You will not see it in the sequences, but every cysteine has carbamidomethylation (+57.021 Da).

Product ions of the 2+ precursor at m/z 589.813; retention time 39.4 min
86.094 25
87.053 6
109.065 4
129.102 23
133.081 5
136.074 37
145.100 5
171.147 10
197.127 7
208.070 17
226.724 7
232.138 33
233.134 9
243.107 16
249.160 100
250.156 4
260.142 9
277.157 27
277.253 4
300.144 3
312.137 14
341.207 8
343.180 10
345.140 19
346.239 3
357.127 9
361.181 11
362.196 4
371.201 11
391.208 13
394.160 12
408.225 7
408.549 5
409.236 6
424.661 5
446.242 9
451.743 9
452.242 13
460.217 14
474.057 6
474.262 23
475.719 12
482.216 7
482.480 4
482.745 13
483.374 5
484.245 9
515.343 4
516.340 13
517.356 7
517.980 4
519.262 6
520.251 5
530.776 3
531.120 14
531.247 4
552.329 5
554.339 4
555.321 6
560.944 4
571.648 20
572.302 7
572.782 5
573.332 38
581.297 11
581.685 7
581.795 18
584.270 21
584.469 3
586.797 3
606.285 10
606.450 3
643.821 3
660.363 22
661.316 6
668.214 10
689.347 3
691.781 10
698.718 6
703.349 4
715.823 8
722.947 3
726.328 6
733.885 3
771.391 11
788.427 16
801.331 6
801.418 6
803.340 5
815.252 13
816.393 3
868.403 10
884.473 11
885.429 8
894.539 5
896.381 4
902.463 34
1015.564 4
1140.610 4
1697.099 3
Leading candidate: YLNQSVLEGR
Est. probability: 99%
Modified residues: none | Calculated monoisotopic mass: 1177.6091 Da | Share of listed intensity explained: 43% | Backbone bonds with an ion: 8 of 9 | Order taken from the database: G9-R10
Matched peaks: 249.16 a2, 573.33 y5, 136.07 imm. Y, 902.46 y8, 232.14 y2, 277.16 b2, 86.09 imm. L/I, 474.26 y4, 660.36 y6, 788.43 y7, 243.11 internal NQ, 581.30 prec-NH3(2+), 771.39 y7-NH3, 884.47 y8-H2O, 361.18 y3, 606.29 b5, 451.74 y8(2+), 885.43 y8-NH3, 555.32 y5-H2O, 801.42 b7-NH3, 519.26 b4, 1015.56 y9

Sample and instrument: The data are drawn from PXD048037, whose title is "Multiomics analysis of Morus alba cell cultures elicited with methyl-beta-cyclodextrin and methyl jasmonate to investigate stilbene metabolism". In terms of species, the sample is from Morus alba. Conditions of this sample: material: suspension culture cells; extract: total protein, phenol extraction, tryptic digest; time: 48 h. Enzyme: trypsin. The fragmentation method was CID, and the measurements were made on 6550 iFunnel Q-TOF LC/MS.